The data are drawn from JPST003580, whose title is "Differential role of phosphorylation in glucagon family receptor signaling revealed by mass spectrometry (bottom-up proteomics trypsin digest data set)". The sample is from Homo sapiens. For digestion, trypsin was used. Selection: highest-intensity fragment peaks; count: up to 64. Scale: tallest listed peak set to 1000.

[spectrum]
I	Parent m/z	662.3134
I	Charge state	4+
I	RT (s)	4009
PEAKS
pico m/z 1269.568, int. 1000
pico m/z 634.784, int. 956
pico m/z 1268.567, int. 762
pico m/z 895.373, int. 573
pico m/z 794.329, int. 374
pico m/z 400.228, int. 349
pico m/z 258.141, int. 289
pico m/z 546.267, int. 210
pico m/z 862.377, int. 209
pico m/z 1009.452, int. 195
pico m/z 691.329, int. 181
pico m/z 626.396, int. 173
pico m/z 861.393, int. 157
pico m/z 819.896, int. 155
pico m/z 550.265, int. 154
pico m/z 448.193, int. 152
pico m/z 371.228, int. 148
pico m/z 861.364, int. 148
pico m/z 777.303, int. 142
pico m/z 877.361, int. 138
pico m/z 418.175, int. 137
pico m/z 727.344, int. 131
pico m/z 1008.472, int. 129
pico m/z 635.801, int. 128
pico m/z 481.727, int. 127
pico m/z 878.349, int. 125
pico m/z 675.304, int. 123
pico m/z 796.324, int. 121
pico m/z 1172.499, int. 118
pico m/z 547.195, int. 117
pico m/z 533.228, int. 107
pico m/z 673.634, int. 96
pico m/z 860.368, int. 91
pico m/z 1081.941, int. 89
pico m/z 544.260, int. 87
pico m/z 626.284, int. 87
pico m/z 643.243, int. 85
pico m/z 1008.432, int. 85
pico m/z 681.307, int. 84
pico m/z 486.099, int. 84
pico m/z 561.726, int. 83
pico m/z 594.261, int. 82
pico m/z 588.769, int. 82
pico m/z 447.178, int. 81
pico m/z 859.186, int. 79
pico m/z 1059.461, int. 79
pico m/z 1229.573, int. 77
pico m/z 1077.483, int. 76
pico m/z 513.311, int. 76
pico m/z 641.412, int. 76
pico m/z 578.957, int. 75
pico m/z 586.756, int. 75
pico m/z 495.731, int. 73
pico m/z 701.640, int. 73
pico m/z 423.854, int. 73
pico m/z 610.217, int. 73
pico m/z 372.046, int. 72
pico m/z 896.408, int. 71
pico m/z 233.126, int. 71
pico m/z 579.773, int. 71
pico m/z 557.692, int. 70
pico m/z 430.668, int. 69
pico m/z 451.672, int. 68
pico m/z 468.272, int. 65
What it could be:
1. (cam)-KYSNEDTLSVALPYFWEHFDK: 65%
2. something else: 35%
Measured neutral mass: 2645.224 Da
Ion assignments: 546.267: y4, 675.304: y5, 861.393: y6, 1268.567: y9, 634.784: y9 2+, 691.329: y10 2+, 550.265: b4, 794.329: b6, 895.373: b7, 448.193: b7 2+, 1008.472: b8, 819.896: b14 2+, 626.284: y9-NH3 2+, 533.228: b4-NH3, 777.303: b6-NH3, 877.361: b7-H2O, 878.349: b7-NH3, 495.731: b8-H2O 2+, 1077.483: b9-H2O, 588.769: b10-H2O 2+, 371.228: internal LSVA, 860.368: internal PYFWEH, 1269.568: y9 13C